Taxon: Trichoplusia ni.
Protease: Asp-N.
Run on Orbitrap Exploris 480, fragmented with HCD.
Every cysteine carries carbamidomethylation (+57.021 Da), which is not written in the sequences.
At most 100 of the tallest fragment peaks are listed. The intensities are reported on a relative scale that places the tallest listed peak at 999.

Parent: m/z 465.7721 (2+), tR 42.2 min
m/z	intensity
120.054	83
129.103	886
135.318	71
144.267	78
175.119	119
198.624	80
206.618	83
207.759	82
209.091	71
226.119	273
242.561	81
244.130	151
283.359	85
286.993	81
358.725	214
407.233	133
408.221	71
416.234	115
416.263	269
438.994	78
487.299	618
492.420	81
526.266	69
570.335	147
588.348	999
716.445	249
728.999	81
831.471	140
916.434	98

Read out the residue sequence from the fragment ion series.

Precursor record: m/z 465.7721 | charge 2+ | neutral mass 929.530 Da.

y series, read from the C-terminus, beginning at water plus a proton (19.018):
y1 175.119: +156.101 = R
y ion 416.263: +241.144 = possibly L/I + Q (order not shown)
y ion 487.299: +71.036 = A
y ion 588.348: +101.049 = T
y ion 716.445: +128.097 = K
y ion 831.471: +115.026 = D
Step from the last y ion to MH+: 99.07 = V

Reading, N- to C-terminus: VDKTA[241.144]R (unresolved stretches are given as masses).

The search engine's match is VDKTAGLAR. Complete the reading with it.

GLA accounts for the 241.144 gap (calc. 241.143).
The peptide's calculated mass is 929.529 Da.

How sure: secure, 99%
Fragment assignments: 175.119 [y1+], 244.130 [internal-DK], 358.725 [y7++], 407.233 [y8-H2O++], 416.234 [y8++], 416.263 [y4+], 487.299 [y5+], 570.335 [y6-H2O+], 588.348 [y6+], 716.445 [y7+], 831.471 [y8+]